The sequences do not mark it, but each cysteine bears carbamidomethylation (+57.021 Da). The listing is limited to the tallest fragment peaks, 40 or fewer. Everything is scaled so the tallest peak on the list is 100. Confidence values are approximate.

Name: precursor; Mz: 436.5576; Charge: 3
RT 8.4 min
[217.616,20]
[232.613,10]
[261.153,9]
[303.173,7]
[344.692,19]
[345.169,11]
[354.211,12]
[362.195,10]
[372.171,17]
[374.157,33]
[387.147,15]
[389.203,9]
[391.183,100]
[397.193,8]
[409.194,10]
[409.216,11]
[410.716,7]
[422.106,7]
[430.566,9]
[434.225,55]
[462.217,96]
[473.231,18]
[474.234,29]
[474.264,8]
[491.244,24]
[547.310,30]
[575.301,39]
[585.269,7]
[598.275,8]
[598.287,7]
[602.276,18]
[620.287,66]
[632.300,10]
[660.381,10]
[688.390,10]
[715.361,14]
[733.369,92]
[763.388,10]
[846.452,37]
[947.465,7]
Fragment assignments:
m/z 344.692: b(6)^2
m/z 345.169: y(3)-NH3
m/z 362.195: y(3)
m/z 374.157: b(3)-NH3
m/z 387.147: EEQ internal
m/z 391.183: b(3)
m/z 409.216: b(7)^2
m/z 434.225: a(4)
m/z 462.217: b(4)
m/z 473.231: y(4)-H2O
m/z 491.244: y(4)
m/z 547.310: a(5)
m/z 575.301: b(5)
m/z 602.276: y(5)-H2O
m/z 620.287: y(5)
m/z 688.390: b(6)
m/z 715.361: y(6)-H2O
m/z 733.369: y(6)
m/z 846.452: y(7)
Best match: RD[Dehydrated]HALLEEQSK (fairly confident)
Modified residues: dehydration on D2; Calculated mass: 1306.6630 Da; Share of listed intensity explained: 76%; Bonds covered: 6 of 10; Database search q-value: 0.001; Protein: Alpha-actinin-4 (ACTN4, O43707); Organism: Homo sapiens

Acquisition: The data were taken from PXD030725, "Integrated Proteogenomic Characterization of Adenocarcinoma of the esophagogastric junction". The sample is from Homo sapiens. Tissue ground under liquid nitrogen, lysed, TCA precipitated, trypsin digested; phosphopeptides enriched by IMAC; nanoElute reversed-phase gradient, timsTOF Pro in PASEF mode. Digestion: trypsin.